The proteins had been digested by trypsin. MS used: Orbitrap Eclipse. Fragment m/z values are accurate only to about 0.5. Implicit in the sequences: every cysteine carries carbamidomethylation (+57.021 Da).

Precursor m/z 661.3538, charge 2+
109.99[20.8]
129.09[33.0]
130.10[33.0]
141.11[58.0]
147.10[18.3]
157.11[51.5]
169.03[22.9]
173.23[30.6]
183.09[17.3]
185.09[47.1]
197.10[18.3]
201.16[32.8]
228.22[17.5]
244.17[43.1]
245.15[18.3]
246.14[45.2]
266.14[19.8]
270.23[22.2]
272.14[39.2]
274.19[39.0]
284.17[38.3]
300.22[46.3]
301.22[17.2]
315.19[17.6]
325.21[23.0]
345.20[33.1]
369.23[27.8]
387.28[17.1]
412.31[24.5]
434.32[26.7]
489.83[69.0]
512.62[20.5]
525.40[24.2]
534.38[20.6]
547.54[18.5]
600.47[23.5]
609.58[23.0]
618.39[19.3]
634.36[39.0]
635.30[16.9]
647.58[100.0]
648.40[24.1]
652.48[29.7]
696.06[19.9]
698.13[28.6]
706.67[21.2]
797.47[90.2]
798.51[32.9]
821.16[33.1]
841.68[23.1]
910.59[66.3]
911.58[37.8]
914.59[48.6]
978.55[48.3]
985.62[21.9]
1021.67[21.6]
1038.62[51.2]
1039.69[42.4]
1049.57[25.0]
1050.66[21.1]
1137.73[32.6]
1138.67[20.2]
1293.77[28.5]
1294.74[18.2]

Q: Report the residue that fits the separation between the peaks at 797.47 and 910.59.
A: The residue mass of leucine or isoleucine (L/I) is 113.08, which matches the gap of 113.12.

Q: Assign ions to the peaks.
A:
147.10	y1
434.32	y4
547.54	y5
634.36	y6
797.47	y7
910.59	y8
1038.62	y9
1137.73	y10
185.09	b2
284.17	b3
412.31	b4
525.40	b5
129.09	y1-H2O
315.19	y3-H2O
266.14	b3-H2O
157.11	a2
652.48	precursor-H2O^2
635.30	y6 M+1
798.51	y7 M+1
911.58	y8 M+1
1039.69	y9 M+1
1138.67	y10 M+1

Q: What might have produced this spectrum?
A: SPVQLYSLTGEK, secure